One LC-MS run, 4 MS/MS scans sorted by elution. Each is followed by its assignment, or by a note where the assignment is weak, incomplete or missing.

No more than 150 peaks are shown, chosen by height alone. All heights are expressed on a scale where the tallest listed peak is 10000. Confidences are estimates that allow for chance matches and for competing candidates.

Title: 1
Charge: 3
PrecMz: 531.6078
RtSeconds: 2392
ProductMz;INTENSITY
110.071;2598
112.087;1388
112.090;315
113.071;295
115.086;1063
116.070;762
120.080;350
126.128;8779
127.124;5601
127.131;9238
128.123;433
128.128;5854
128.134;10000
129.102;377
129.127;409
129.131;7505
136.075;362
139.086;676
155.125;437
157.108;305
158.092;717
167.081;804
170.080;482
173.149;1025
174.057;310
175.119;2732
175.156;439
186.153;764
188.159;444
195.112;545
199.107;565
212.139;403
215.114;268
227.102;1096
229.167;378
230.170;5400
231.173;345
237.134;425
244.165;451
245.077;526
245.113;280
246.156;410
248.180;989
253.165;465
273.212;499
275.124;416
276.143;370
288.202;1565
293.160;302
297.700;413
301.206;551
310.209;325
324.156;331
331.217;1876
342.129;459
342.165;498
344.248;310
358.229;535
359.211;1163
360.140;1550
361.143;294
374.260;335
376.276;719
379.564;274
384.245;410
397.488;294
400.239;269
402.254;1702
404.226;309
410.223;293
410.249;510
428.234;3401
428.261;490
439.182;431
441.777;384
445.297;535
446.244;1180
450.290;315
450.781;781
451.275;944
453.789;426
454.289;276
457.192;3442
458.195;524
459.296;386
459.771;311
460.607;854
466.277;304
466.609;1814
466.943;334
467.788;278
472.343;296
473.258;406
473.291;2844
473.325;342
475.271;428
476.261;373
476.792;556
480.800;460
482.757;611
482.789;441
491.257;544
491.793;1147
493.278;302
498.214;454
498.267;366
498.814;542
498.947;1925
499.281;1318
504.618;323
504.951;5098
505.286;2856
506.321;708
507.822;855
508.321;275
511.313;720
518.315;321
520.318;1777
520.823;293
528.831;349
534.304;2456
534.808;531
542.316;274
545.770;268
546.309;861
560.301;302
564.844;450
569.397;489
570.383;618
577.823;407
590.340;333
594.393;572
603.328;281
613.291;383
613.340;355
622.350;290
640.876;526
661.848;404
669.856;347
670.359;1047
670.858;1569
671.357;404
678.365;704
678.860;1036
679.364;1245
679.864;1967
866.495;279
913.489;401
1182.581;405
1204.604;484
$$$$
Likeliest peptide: unassigned
Neutral mass: 1591.802 Da

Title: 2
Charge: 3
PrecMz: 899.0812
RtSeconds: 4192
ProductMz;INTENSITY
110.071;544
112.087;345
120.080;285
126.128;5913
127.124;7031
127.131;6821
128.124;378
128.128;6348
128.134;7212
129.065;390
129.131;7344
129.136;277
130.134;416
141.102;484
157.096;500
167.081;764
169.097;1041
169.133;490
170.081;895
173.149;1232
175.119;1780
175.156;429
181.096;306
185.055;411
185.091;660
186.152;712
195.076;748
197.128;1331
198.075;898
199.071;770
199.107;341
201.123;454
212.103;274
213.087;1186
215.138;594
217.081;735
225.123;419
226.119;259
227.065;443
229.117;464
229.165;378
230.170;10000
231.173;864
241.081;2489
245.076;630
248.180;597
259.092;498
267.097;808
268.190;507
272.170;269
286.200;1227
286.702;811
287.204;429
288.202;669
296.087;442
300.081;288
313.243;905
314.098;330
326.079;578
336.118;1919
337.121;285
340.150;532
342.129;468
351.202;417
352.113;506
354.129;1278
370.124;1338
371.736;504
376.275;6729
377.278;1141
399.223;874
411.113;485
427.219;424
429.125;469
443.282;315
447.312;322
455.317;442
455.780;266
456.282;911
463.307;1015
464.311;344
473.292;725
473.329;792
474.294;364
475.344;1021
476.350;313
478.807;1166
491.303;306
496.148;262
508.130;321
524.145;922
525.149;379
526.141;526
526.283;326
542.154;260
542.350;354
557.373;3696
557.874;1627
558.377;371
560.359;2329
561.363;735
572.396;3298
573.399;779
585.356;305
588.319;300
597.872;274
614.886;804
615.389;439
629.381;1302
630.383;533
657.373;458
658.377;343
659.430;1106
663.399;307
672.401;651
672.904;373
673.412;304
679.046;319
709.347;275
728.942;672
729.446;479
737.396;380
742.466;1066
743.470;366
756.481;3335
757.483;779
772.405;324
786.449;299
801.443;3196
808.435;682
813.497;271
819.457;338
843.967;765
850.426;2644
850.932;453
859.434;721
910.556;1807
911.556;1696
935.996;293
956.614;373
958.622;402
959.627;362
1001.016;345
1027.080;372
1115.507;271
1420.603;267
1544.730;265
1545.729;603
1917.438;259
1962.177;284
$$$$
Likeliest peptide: unidentified
Neutral mass: 2694.222 Da

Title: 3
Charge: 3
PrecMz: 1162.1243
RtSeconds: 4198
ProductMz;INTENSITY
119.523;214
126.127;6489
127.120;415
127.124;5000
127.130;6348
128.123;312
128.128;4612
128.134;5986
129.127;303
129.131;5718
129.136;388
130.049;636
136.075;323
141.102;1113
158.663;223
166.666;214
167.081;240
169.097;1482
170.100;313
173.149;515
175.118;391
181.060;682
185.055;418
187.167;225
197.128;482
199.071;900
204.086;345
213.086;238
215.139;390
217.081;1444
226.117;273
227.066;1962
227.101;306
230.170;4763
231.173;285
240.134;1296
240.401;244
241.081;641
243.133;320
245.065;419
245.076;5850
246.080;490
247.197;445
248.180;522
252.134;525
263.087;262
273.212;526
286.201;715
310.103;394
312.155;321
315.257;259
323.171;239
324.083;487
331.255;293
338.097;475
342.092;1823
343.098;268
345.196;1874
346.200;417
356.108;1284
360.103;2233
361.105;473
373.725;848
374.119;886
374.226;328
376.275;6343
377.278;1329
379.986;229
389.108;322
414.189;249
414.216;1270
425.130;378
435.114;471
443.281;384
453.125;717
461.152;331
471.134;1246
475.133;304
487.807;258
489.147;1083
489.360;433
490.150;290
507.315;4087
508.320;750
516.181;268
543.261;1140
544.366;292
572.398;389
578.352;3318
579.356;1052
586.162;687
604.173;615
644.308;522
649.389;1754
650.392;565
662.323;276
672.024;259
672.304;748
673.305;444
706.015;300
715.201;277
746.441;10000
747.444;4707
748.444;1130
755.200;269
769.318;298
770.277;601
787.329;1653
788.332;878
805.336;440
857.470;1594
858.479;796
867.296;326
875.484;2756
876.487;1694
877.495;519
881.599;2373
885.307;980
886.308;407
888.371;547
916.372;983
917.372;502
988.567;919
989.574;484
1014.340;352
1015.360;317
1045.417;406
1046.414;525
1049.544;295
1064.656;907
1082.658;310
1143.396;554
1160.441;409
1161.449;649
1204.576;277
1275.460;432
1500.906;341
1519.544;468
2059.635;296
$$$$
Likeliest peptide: no peptide assigned
Neutral mass: 3483.351 Da

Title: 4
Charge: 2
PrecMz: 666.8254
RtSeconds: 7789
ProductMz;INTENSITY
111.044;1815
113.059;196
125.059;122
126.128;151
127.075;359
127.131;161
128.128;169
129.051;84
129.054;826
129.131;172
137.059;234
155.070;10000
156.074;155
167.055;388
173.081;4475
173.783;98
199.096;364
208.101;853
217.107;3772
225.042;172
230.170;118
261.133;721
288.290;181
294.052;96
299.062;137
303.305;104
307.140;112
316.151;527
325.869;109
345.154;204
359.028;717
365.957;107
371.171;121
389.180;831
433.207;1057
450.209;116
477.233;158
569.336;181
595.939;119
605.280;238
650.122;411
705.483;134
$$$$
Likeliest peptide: no peptide assigned
Neutral mass: 1331.636 Da

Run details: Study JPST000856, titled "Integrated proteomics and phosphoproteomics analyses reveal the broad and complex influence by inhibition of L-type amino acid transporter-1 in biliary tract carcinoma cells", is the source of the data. The sample is from Homo sapiens. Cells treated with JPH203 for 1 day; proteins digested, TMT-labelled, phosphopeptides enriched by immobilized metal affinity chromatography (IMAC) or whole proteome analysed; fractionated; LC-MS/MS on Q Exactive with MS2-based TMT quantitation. Experimental condition: strain: KKU-055; material: biliary tract cancer cells; extract: IMAC phosphopeptide enrichment. Enzyme: trypsin. Which instrument? Q Exactive.